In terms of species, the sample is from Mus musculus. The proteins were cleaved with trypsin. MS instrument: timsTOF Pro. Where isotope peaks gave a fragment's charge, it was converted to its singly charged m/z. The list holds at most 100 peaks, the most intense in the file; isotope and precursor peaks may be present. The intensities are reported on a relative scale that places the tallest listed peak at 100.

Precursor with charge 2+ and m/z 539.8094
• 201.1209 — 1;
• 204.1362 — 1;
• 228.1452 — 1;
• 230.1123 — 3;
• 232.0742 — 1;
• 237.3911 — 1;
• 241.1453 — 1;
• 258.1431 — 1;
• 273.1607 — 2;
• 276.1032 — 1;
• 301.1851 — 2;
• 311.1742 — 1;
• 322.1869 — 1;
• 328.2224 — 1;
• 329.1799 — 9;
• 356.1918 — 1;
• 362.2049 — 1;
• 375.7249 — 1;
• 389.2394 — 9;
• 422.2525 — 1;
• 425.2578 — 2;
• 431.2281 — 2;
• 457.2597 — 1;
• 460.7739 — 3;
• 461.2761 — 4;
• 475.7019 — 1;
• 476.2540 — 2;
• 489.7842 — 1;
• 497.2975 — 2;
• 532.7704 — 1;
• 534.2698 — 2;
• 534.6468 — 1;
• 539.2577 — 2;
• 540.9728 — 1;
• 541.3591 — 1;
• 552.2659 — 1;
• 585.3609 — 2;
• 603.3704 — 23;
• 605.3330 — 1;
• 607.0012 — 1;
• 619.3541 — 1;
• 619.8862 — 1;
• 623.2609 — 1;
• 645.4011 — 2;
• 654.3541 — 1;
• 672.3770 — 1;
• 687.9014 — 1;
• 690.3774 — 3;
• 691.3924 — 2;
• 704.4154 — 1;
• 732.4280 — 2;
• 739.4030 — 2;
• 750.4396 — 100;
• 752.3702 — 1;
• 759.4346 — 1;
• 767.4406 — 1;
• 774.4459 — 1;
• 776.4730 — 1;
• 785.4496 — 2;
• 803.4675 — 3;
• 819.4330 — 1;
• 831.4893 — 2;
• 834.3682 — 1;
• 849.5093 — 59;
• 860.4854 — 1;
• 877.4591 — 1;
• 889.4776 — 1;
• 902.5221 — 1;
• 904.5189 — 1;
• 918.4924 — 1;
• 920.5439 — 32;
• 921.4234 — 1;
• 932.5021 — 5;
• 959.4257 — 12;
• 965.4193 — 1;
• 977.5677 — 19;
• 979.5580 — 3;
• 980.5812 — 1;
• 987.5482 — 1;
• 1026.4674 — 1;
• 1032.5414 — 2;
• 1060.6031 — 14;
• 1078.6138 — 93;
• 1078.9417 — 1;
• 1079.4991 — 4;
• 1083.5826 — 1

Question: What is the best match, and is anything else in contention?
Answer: TGAVFK[hydroxyisobutyryl]LEK (fairly high)

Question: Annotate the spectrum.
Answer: 230.1123: b3; 258.1431: y2-H2O; 301.1851: a4; 311.1742: b4-H2O; 328.2224: internal K[hydroxyisobutyryl]L; 329.1799: b4; 362.2049: internal FK[hydroxyisobutyryl]; 375.7249: y5(2+); 389.2394: y3; 425.2578: y6(2+); 460.7739: y7(2+); 461.2761: internal VFK[hydroxyisobutyryl]; 476.2540: b5; 585.3609: y4-H2O; 603.3704: y4; 672.3770: b6-H2O; 690.3774: b6; 732.4280: y5-H2O; 750.4396: y5; 785.4496: b7-H2O; 803.4675: b7; 831.4893: y6-H2O; 849.5093: y6; 902.5221: y7-H2O; 904.5189: a8; 920.5439: y7; 932.5021: b8; 977.5677: y8; 1078.6138: precursor

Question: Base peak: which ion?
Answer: The ion at m/z 750.4396 is y5, corresponding to the last 5 residues (FKLEK), charge 1+.

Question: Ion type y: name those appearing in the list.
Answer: y3, y4, y5, y6, y7 and y8.

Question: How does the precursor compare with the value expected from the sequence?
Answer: The calculated m/z is 539.8108, so the error is -2.6 ppm.

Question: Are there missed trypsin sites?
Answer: Zero.